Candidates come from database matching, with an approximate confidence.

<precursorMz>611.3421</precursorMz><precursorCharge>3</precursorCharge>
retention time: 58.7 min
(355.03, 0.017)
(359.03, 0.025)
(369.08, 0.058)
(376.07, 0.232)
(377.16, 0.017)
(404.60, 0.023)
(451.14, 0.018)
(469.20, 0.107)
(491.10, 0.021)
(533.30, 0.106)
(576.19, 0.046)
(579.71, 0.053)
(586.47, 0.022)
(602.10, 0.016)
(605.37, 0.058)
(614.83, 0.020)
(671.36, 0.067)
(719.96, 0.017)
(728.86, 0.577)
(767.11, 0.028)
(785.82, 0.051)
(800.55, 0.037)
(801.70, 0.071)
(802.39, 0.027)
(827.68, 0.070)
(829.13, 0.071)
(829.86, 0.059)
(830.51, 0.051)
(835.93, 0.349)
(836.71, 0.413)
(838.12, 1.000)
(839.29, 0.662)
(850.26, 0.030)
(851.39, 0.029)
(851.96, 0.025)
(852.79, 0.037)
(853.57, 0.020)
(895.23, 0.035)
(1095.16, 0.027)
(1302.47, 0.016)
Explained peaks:
- 359.03: y3-NH3
- 369.08: b1²⁺
- 376.07: y3
- 377.16: y3+i
- 404.60: b2²⁺
- 469.20: b3²⁺
- 491.10: y4
- 533.30: b4²⁺
- 605.37: p-H2O³⁺
- 614.83: b5²⁺
- 671.36: b6²⁺
- 728.86: b7²⁺
- 767.11: y6
- 785.82: b8²⁺
- 895.23: y7
Match: [+304.2071]-K[+304.2071]AEQYLDNSR
Confidence: firm
Other possibilities: -
Molecular formula: C67[13C]14H132N18[15N]4O25; Calculated mass: 1831.0085 Da; Precursor mass error: -2.2 ppm; Explained intensity: 31%; Cleavages seen: 8 of 9; Measured neutral mass: 1831.004 Da; Order not fixed by the main ion series: S9-R10

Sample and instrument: The sample analysed here came from Bacillus phage SPO1. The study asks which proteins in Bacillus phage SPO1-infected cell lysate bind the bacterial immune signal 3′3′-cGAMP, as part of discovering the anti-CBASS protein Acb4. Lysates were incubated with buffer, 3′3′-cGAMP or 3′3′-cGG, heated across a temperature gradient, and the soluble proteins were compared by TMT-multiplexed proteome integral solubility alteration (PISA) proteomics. The sample: material: phage-infected cell lysate; extract: soluble protein after heat treatment (PISA); multiplexed conditions: buffer control, 3′3′-cGAMP 200 µM, 3′3′-cGG 200 µM; heat gradient 48–58 °C. Protease for the digest: trypsin. The peptide ions were fragmented by CID; the mass spectrometer was Orbitrap Eclipse. The fragment scans are low resolution (about ±0.5 m/z).